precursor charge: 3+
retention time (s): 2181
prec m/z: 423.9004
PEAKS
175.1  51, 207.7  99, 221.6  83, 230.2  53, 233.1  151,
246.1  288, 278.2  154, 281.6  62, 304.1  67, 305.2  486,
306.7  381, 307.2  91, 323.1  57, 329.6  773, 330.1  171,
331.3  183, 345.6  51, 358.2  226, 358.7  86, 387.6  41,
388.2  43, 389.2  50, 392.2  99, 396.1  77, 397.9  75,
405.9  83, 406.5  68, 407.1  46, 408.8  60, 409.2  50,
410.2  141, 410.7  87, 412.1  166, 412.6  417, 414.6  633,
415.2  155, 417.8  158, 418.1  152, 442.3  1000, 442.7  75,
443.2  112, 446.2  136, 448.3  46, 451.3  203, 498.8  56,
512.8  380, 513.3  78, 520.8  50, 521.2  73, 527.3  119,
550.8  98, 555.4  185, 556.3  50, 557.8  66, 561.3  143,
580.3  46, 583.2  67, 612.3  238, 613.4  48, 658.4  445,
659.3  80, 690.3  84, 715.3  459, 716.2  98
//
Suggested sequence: (tmtpro)-HIGPDAEAR
How sure: 0.99
Modified residues: a TMTpro tag on the N-terminus
Mass error: -0.3 ppm
Matched intensity: 61%
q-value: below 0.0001
Source protein: Glycine dehydrogenase (decarboxylating) (gcvP, A0A291Q3R1)
Organism: Streptomyces formicae
Order not fixed by the main ion series: none
Peak assignments: 175.1 y1 | 221.6 b1++ | 246.1 y2 | 278.2 b2++ | 306.7 b3++ | 329.6 y6++ | 358.7 y7++ | 412.6 b5++ | 414.6 y8++ | 418.1 precursor-H2O+++ | 442.3 b1 | 446.2 y4 | 448.3 b6++ | 512.8 b7++ | 527.3 a2 | 555.4 b2 | 556.3 b2 isotope | 561.3 y5 | 612.3 b3 | 613.4 b3 isotope | 658.4 y6 | 659.3 y6 isotope | 715.3 y7 | 716.2 y7 isotope

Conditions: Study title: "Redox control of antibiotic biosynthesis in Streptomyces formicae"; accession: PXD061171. Source organism: Streptomyces formicae. The digesting enzyme was trypsin. The mass spectrometer used was Orbitrap Eclipse, with CID as the fragmentation method. MS2 resolution: low (0.5 m/z tolerance).